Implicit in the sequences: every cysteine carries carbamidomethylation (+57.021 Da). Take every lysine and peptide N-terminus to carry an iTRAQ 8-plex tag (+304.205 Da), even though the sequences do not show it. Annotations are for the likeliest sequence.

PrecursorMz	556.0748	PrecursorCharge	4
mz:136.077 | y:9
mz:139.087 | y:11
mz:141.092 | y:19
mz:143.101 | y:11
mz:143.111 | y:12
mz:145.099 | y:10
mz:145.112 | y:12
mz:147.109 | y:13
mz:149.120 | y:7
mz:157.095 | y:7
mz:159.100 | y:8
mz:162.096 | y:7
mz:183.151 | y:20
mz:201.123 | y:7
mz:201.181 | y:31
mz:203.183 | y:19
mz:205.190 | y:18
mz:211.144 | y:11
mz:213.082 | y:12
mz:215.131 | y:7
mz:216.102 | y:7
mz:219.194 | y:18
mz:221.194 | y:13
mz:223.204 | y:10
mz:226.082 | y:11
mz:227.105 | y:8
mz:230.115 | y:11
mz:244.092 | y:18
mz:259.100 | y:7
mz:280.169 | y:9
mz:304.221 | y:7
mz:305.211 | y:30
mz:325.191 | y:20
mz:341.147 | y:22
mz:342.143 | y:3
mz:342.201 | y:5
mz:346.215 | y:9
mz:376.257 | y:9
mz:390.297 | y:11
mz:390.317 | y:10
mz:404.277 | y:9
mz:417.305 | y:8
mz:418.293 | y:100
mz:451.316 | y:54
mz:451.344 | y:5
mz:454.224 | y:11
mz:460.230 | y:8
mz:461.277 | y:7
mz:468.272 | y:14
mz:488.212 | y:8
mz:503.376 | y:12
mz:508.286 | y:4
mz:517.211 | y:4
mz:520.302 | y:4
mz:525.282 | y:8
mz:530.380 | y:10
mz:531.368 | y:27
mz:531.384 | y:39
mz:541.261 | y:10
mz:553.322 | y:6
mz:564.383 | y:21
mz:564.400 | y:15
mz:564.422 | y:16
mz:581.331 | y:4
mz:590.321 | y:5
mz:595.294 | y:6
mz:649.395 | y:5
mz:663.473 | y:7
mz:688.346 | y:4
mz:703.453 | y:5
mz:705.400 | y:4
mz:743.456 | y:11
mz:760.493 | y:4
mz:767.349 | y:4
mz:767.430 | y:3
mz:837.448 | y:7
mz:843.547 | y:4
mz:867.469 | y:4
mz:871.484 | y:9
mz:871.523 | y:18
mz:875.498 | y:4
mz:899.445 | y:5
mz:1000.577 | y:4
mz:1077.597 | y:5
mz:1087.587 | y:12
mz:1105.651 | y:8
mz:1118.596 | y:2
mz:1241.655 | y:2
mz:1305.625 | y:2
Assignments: y1 +K (451.316); y2 +L (564.400); y3 +V (663.473); b1 +I (418.293); b2 +L (531.384); b4 +PD (743.456); b5 +Q (871.523); y12-NH3++ (837.448); b6-H2O (1000.577); a1 (390.297); a2 (503.376); internal PDQ (341.147); internal EVL (342.201); internal PDQF (488.212); cleaved tag (305.211)
Candidates: {"ILPDQFSPLNEVLK": "secure, 99%"}
Modifications: only the fixed ones | Formula: C89[13C]14H169N23[15N]2O28 | Intensity explained: 33% | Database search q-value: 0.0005 | From protein: RAVE complex protein Rav1 C-terminal domain-containing protein (DMXL1, A0ABI7Z272) | Neutral mass: 2220.270 Da | Order not shown by the fragments: P3-D4, F6-E11

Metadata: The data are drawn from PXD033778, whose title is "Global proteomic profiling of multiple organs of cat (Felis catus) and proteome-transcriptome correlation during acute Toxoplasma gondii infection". Taxonomy: Felis catus. Sample conditions: time: 7 days post-infection. Proteolysis: trypsin. Analysis was carried out on TripleTOF 5600.